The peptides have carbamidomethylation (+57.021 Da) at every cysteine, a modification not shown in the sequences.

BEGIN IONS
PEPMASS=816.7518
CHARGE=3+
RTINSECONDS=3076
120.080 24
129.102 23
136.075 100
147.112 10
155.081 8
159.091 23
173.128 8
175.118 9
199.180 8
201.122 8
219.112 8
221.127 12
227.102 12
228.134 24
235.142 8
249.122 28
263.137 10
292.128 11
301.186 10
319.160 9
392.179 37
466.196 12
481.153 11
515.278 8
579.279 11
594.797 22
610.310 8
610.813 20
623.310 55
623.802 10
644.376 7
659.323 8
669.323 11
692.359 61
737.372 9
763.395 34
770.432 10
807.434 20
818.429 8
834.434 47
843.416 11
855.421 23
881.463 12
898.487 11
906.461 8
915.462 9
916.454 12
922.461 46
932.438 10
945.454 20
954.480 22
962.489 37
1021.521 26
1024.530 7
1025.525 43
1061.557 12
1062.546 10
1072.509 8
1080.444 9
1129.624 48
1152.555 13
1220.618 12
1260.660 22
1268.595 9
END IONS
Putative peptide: KSINPDEAVAYGAAVQAAILM[+15.9949]GDK
Chance of being right: 0.99
Mods: oxidation on M21
Molecular formula: C106H174N28O36S
Cleavages seen: 14 of 23
Measured neutral mass: 2447.234 Da
Annotation:
mz,ion
129.102,y1-H2O
136.075,imm. Y
147.112,y1
173.128,SI-CO internal
201.122,SI internal
228.134,IN internal
292.128,AYG internal
319.160,y3
466.196,y4
515.278,y5-CH4SO
579.279,y5
594.797,b11 2+
623.310,b12 2+
692.359,y6
763.395,y7
834.434,y8
843.416,b17 2+
855.421,b8
945.454,y9-NH3
954.480,b9
962.489,y9
1025.525,b10
1061.557,y10
1260.660,y13

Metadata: Sample origin: Homo sapiens. Fragment ions were generated by HCD.